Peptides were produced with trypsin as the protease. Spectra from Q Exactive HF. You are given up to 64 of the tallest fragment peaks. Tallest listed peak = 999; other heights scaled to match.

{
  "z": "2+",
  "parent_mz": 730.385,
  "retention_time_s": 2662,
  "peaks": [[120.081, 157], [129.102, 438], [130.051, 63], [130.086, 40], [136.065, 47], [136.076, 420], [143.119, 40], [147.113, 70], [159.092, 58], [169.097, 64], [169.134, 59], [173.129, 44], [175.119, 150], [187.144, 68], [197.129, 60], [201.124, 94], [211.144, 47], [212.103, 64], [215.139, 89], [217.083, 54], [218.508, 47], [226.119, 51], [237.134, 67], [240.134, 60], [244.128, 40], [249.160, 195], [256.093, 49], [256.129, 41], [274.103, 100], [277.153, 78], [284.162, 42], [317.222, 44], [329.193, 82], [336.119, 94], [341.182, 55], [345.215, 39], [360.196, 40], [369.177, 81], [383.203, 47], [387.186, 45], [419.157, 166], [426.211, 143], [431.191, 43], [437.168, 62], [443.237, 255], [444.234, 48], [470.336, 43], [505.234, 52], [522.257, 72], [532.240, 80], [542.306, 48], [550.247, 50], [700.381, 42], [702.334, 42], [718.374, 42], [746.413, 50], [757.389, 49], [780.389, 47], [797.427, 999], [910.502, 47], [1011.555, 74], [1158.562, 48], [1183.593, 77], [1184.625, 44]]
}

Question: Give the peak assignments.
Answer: y_1 +R 175.119, y_4 +PGN 443.237, y_5 +V 542.306, y_7 +AS 700.381, y_8 +P 797.427, y_9 +I 910.502, y_10 +T 1011.555, y_12 +GD 1183.593, b_2 +IY 277.153, b_5 +GDT 550.247, y_4-17 426.211, y_8-17 780.389, b_4-18 431.191, b_5-18 532.240, a_2 249.160, a_5 522.257, PA internal 169.097, VP-28 internal 169.134, TI-28 internal 187.144, VP internal 197.129, IP internal 211.144, TI internal 215.139, DT internal 217.083, GDT-18 internal 256.093, PAS internal 256.129, GDT internal 274.103, SVP internal 284.162, YGD internal 336.119, SVPG internal 341.182, GDTI internal 387.186, YGDT internal 437.168, imm Y 136.076

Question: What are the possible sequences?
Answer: IYGDTIPASVPGNR
Probability: 90%